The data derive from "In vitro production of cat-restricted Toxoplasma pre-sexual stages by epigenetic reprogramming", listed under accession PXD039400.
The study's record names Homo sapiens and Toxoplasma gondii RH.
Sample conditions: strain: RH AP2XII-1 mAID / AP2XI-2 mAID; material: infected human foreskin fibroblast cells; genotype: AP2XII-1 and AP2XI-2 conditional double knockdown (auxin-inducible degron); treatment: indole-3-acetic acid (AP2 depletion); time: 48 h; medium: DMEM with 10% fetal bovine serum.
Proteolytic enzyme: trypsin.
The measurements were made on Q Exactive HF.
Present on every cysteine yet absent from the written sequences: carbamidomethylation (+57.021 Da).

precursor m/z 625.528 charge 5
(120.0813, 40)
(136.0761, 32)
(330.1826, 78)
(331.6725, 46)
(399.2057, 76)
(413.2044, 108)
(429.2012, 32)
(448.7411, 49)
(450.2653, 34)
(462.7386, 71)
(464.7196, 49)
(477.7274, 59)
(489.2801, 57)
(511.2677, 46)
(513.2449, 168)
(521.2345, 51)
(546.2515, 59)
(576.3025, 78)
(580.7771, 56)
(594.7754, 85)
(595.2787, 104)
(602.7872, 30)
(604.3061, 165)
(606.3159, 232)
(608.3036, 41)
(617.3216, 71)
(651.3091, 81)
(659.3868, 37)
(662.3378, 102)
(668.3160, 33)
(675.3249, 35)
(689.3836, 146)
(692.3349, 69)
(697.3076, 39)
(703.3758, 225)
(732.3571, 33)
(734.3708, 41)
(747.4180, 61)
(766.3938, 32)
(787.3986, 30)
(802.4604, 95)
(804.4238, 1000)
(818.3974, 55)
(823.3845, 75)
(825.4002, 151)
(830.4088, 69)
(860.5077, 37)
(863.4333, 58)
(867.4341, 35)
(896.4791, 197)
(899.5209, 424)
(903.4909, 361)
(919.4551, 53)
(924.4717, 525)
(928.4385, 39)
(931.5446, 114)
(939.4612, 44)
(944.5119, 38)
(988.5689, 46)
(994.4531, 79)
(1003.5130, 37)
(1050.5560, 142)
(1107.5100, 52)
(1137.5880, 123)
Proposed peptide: VGRPHDYVPPPGGDPAHQAYIPLLDDAKK 90%
Modified residues: none | Molecular formula: C142H215N39O41 | Matched intensity: 34% | Bond coverage: 10 of 28 | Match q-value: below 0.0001 | Organism: Toxoplasma gondii | Observed mass: 3122.604 Da
Peaks accounted for: 136.0761 = imm(Y) | 331.6725 = b6^2 | 413.2044 = b7^2 | 450.2653 = y8^2 | 462.7386 = b8^2 | 511.2677 = b9^2 | 521.2345 = int. PPPGGD | 576.3025 = y5 | 662.3378 = b6 | 668.3160 = int. PAHQAY | 689.3836 = y6 | 747.4180 = y13-H2O^2 | 802.4604 = y7 | 825.4002 = b7 | 896.4791 = a8 | 899.5209 = y8 | 924.4717 = b8 | 939.4612 = b18^2 | 1003.5130 = y19^2